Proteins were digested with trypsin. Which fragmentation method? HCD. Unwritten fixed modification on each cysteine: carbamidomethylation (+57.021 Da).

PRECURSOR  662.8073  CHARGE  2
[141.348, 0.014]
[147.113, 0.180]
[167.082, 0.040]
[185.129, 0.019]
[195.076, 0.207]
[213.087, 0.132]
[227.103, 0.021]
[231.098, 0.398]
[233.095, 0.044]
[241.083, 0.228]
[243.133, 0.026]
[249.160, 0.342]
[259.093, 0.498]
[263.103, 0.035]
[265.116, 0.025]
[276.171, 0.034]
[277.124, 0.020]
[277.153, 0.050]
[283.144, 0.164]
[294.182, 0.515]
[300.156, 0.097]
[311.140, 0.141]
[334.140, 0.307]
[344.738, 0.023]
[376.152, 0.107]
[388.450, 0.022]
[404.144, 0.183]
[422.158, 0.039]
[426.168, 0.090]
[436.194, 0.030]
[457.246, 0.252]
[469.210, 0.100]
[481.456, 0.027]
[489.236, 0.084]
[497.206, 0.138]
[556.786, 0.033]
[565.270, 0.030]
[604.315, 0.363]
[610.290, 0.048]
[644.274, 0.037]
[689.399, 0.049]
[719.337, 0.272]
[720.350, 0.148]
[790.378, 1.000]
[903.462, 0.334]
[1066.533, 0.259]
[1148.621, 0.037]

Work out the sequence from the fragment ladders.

With a charge of 2+, the precursor at m/z 662.8073 amounts to 1323.600 Da as a neutral molecule.

Series: y; read from: C-terminus; start: water plus a proton (19.018):
y1 147.113: +128.095 = K
y2 294.182: +147.069 = F
y3 457.246: +163.064 = Y
y4 604.315: +147.069 = F
y5 719.337: +115.022 = D
y6 790.378: +71.041 = A
y7 903.462: +113.084 = L/I
y8 1066.533: +163.071 = Y
Gap from the last y ion to MH+: 258.07 = a gap consistent with E + E

Reading from the N-terminal end, the b series starts at a proton (1.007):
b2 259.093: +258.086 = a gap consistent with E + E
b3 422.158: +163.065 = Y

What the steps support is [258.086 Da]YLADFYFK; they leave the rest open. Mass does not tell L from I, so L stands for either.

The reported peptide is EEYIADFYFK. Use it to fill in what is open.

The gap of 258.086 is EE, calculated 258.085.
Its calculated mass is 1323.602 Da, and the precursor gives 1323.600.

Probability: 99%
Marked peaks:
147.113 → y1
294.182 → y2
457.246 → y3
604.315 → y4
719.337 → y5
790.378 → y6
903.462 → y7
1066.533 → y8
259.093 → b2
422.158 → b3
276.171 → y2-H2O
277.153 → y2-NH3
241.083 → b2-H2O
404.144 → b3-H2O
231.098 → a2
185.129 → int IA
263.103 → int DF
283.144 → int FY-CO
300.156 → int IAD
311.140 → int FY
334.140 → int ADF
426.168 → int DFY
497.206 → int ADFY